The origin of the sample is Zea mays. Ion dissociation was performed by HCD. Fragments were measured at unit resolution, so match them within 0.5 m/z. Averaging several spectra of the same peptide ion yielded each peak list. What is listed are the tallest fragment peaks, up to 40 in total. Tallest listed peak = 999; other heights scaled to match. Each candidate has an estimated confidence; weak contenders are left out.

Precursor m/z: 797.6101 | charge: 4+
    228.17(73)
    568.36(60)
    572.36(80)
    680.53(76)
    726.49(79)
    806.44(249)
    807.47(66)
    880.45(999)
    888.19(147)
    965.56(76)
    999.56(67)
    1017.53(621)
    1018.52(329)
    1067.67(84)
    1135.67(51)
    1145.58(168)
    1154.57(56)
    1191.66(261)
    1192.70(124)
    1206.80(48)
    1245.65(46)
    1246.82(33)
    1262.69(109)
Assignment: SYALDPEHNEEQSSIQDVKPDPEETDSK
Confidence in the match: 90%
Modifications: none; Molecular formula: C133H203N35O56; Cleavages seen: 6 of 27; Residues the ladder does not order: S1-D5, P6-E7, H8-Q12, S13-Q16, D17-V18, P20-K28
Labelled peaks: 1017.53 y9, 1145.58 y10, 680.53 y12^2+, 888.19 y16^2+, 1206.80 y21^2+, 880.45 y23^3+, 1018.52 y9 isotope